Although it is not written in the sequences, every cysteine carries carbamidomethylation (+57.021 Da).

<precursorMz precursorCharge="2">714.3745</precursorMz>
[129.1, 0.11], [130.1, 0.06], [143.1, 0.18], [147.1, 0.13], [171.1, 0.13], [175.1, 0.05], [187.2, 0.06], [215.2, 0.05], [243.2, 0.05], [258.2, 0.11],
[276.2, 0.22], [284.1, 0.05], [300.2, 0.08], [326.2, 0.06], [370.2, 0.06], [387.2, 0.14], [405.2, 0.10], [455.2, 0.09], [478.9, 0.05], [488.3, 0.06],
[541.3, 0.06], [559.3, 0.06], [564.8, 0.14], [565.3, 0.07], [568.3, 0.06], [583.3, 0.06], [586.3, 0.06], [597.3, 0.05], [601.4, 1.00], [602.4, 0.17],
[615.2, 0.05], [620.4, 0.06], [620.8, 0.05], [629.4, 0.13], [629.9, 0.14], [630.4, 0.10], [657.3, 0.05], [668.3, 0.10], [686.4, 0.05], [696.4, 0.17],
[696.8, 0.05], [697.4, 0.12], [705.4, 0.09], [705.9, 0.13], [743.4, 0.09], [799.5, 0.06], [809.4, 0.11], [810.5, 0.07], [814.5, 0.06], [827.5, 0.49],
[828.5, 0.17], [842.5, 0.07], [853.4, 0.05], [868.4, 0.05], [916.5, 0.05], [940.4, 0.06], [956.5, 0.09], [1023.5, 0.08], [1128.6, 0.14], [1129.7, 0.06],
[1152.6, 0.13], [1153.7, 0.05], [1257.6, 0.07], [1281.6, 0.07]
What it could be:
1. GLEGDNKIPVEEK (secure)
Elemental formula: C61H102N16O23 | Share of listed intensity explained: 71% | Cleavages seen: 8 of 12 | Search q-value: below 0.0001 | Protein's organism: Nitrosopumilus maritimus | Precursor neutral mass: 1426.734 Da | Order not fixed by the main ion series: G1-L2, G4-D5, K7-I8, P9-V10
Identified fragments:
y1 147.1
y2 276.2
y3 405.2
y5 601.4
y7 842.5
y8 956.5
y8^2 478.9
y10 1128.6
y10^2 564.8
y11 1257.6
y11^2 629.4
b2 171.1
b3 300.2
b6 586.3
b8 827.5
b10 1023.5
b11 1152.6
b12 1281.6
y1-H2O 129.1
y2-H2O 258.2
y3-H2O 387.2
y5-H2O 583.3
y11-H2O^2 620.4
b5-NH3 455.2
b6-H2O 568.3
b8-H2O 809.4
a2 143.1
a8 799.5
y6-H2O or b7-H2O 696.4
prec-H2O^2 705.4
y5 iso1 602.4
b8 iso1 828.5
y10 iso1 1129.7
b11 iso1 1153.7

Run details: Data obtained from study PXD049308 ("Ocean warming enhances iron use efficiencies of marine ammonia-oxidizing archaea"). The sample comes from Nitrosopumilus maritimus SCM1. Conditions of this sample: strain: SCM1; material: whole cells; medium: trace metal clean medium with 1 mM ammonia. Enzymatic digestion was performed using trypsin. Data were collected on Orbitrap Fusion. Low-resolution MS/MS; allow 0.5 m/z on fragment masses.